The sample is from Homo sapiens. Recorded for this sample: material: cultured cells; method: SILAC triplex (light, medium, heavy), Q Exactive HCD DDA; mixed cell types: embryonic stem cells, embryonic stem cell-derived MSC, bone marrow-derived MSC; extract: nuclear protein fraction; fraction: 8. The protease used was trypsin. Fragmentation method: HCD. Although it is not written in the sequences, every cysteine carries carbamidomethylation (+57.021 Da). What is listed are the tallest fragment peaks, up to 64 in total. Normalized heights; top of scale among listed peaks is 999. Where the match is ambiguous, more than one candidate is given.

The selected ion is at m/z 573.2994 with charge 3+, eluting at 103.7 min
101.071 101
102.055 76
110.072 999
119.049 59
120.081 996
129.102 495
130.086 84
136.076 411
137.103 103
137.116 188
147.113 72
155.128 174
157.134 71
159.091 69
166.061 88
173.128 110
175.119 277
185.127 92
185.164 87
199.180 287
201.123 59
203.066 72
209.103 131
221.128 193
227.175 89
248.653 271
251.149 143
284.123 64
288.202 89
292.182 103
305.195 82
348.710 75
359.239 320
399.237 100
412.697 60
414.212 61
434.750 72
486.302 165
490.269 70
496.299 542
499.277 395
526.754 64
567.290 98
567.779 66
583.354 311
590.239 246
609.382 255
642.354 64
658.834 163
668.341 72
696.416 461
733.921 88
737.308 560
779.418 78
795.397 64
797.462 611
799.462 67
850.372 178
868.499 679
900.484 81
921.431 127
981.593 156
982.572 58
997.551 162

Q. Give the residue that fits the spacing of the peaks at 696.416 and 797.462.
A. It works out to 101.046, which fits threonine (T) (residue mass 101.048).

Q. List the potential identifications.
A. KSDGSDFLATSLHAIR
Posterior probability: 99%
Competing matches: none in contention

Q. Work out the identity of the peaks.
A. 110.072 imm(H); 120.081 imm(F); 157.134 internal-LA-28; 173.128 internal-SL-28; 175.119 y1; 185.127 internal-LA; 201.123 internal-SL; 203.066 internal-SD; 209.103 internal-HA; 248.653 y4^2+; 251.149 internal-LH; 288.202 y2; 305.195 y5^2+; 348.710 y6^2+; 359.239 y3; 399.237 y7^2+; 434.750 y8^2+; 496.299 y4; 567.290 p-18^3+; 590.239 b6; 609.382 y5; 696.416 y6; 737.308 b7; 795.397 y15^2+; 797.462 y7; 868.499 y8; 921.431 b9

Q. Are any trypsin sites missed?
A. Yes, 1: after K1.

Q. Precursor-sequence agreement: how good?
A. m/z (calc) = 573.3004; error = -1.8 ppm.

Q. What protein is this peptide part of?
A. Uncharacterized protein KIAA1958 (KIAA1958, Q8N8K9), residues 467 to 482.